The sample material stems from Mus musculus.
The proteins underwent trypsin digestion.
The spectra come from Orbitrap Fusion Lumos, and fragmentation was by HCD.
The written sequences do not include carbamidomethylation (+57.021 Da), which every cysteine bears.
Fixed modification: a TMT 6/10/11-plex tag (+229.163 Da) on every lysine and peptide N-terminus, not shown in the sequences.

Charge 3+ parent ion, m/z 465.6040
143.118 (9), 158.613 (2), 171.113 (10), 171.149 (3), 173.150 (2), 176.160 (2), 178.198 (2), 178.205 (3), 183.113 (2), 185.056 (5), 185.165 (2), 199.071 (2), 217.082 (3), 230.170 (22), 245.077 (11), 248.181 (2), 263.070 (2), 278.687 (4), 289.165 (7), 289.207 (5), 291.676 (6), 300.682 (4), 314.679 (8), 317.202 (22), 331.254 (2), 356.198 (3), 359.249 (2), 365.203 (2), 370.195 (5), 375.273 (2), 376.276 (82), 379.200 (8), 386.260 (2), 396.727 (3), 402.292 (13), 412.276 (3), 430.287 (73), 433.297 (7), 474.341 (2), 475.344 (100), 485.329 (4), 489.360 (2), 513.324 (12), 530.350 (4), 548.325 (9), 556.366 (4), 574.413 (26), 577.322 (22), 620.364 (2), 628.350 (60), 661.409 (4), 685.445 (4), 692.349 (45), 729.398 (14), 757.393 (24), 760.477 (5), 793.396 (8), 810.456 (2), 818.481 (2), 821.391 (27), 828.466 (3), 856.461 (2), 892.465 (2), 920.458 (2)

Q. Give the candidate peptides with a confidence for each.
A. SLM[+15.9949]DEVVK
Assignment confidence: confident

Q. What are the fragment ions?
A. internal-DE-CO = 217.082 | intact tag = 230.170 | internal-DE = 245.077 | internal-M[+15.9949]D = 263.070 | a1 = 289.207 | b1 = 317.202 | y1-NH3 = 359.249 | y1 = 376.276 | a2 = 402.292 | b2-H2O = 412.276 | b2 = 430.287 | y2 = 475.344 | b3-CH4SO = 513.324 | y3 = 574.413 | b3 = 577.322 | b4-CH4SO = 628.350 | y4-H2O = 685.445 | b4 = 692.349 | b5-CH4SO = 757.393 | a5 = 793.396 | y5 = 818.481 | b5 = 821.391 | b6-CH4SO = 856.461 | a6 = 892.465 | b6 = 920.458

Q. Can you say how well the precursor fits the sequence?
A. The calculated m/z comes out at 465.6037, for an error of +0.7 ppm.